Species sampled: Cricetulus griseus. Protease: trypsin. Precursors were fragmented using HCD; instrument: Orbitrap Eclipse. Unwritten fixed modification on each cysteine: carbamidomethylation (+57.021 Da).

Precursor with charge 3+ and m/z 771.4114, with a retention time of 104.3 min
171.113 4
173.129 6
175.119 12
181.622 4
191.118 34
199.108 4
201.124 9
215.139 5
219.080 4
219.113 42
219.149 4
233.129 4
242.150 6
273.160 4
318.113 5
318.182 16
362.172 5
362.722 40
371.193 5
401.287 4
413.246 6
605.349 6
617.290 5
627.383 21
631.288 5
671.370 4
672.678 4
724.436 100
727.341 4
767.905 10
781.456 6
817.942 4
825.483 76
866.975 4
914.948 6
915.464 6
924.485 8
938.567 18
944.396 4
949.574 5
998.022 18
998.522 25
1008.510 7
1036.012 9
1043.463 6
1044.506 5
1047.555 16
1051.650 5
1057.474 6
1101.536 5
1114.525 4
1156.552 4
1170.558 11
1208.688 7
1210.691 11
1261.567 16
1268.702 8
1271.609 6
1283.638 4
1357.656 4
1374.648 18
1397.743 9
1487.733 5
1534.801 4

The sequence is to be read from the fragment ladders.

Since the precursor at m/z 771.4114 has charge 3+, its neutral mass is 2311.212 Da.

The y series goes from the C-terminus, and its starting value is water plus a proton (19.018):
y1 175.119: +156.101 = R
y3 401.287: +226.168 = possibly L/I + L/I
y5 627.383: +226.096 = a gap that could be E + P
y6 724.436: +97.053 = P
y7 825.483: +101.047 = T
y8 938.567: +113.084 = L/I
y9 1051.650: +113.083 = L/I
y11 1268.702: +217.052 = a gap that could be C(+57.02) + G
y12 1397.743: +129.041 = E
y13 1534.801: +137.058 = H
Subtracting the last y ion from MH+: 777.42 = a stretch that the mass alone does not identify

Start at 1.007 (a proton) and follow the b series from the N-terminus:
b2 219.113: +218.106 = a gap that could be A + F
b3 318.182: +99.069 = V
b? 915.464: +597.282 = a stretch that the mass alone does not identify
b? 1044.506: +129.042 = E
b? 1101.536: +57.030 = G
b? 1261.567: +160.031 = C(+57.02)
b? 1374.648: +113.081 = L/I
b? 1487.733: +113.085 = L/I

Between the cleavages of b 318.182 and y 1534.801, by the precursor mass: 460.24 = a stretch that the mass alone does not identify

Reading, N- to C-terminus: [218.106 Da]V[460.24 Da]HEGCLLTP[226.096 Da][226.168 Da]R (unresolved stretches are given as masses). L stands for leucine or isoleucine, which have the same mass.

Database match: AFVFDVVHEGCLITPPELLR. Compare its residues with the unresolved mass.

218.106 = AF (calculated 218.106)
460.24 = FDVV (calculated 460.232)
226.096 = PE (calculated 226.095)
226.168 = LL (calculated 226.168)
Its calculated mass is 2311.203 Da, and the precursor gives 2311.212.

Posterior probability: 99%
Marked peaks:
724.436 → y6
825.483 → y7
219.113 → b2
362.722 → y6^2
191.118 → a2
998.522 → y17^2 13C
627.383 → y5
998.022 → y17^2
1374.648 → b12
938.567 → y8
1047.555 → y18^2
318.182 → b3
1261.567 → b11
175.119 → y1
767.905 → y13^2
1397.743 → y12
924.485 → y16^2
1268.702 → y11
413.246 → y7^2
915.464 → b8
362.172 → internal VFD
1487.733 → b13
1101.536 → b10
215.139 → internal IT
1044.506 → b9
631.288 → b11^2
1051.650 → y9
1534.801 → y13
866.975 → y15^2
401.287 → y3
171.113 → internal TP-CO
199.108 → internal TP